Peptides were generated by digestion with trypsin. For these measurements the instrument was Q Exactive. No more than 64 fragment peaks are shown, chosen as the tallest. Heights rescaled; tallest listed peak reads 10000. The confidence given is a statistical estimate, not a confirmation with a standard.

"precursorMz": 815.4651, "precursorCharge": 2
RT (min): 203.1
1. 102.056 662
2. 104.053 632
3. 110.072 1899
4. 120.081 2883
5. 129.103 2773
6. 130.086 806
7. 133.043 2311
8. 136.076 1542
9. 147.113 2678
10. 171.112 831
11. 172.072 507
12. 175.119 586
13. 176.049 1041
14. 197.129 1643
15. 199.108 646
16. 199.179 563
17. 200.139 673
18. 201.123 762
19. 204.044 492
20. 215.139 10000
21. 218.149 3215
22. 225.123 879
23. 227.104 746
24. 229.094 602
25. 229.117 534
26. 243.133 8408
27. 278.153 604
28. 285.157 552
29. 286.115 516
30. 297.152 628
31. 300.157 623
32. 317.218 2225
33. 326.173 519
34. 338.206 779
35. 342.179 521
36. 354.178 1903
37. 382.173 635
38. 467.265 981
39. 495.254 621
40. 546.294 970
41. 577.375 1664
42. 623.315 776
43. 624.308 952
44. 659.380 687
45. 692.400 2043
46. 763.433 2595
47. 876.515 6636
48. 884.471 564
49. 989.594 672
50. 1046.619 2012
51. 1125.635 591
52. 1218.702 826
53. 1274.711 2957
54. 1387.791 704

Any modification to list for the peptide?
No, none to report.

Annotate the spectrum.
147.11 → y1 +K
218.15 → y2 +A
317.22 → y3 +V
577.38 → y5 +FL
692.40 → y6 +D
763.43 → y7 +A
876.52 → y8 +L
989.59 → y9 +I
1046.62 → y10 +G
1274.71 → y13 +GGN
1387.79 → y14 +L
243.13 → b2 +EL
129.10 → y1-H2O
130.09 → y1-NH3
200.14 → y2-H2O
201.12 → y2-NH3
225.12 → b2-H2O
338.21 → b3-H2O
623.32 → b7-H2O
102.06 → a1
215.14 → a2
171.11 → int LG
172.07 → int GN
229.09 → int GGN
285.16 → int NGI
286.12 → int GGNG
300.16 → int LAD
342.18 → int LGGN
120.08 → immonium F

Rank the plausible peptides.
1. ELLGGNGILADFLVAK | almost certain